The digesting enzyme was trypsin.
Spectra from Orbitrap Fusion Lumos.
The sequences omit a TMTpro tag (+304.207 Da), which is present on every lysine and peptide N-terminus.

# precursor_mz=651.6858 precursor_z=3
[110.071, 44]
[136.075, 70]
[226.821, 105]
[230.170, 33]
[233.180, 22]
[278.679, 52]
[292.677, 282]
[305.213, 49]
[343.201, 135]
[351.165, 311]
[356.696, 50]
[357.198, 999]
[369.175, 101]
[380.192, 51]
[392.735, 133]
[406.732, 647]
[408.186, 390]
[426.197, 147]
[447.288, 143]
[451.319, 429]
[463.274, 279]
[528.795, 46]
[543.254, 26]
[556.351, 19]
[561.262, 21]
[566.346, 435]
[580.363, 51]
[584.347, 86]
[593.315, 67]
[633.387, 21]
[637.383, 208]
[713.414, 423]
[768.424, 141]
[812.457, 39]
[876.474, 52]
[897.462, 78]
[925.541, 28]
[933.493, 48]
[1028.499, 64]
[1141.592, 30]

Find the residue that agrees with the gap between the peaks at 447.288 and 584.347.
A gap of 137.059 fits histidine (H), residue mass 137.059.

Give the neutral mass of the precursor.
(m/z − 1.00728) × 3 = 1952.036 Da.

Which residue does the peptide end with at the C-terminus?
Lysine [K].

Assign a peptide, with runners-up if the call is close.
AAHEVLMEMGEK [0.99]

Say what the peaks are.
110.07 → H immonium
292.68 → b3++
305.21 → cleaved tag
357.20 → b4++
406.73 → b5++
447.29 → b2+
451.32 → y1+
463.27 → b6++
528.80 → b7++
556.35 → a3+
580.36 → y2+
584.35 → b3+
593.32 → b8++
637.38 → y3+
768.42 → y4+
812.46 → b5+
897.46 → y5+
925.54 → b6+
1028.50 → y6+
1141.59 → y7+

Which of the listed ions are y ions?
y1, y2, y3, y4, y5, y6 and y7.

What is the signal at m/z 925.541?
The m/z 925.541 peak is b6+, meaning the first 6 residues (AAHEVL), charge 1+.

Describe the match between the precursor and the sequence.
A theoretical m/z of 651.6858 puts the error at 0.0 ppm.

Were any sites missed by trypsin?
Count: 0.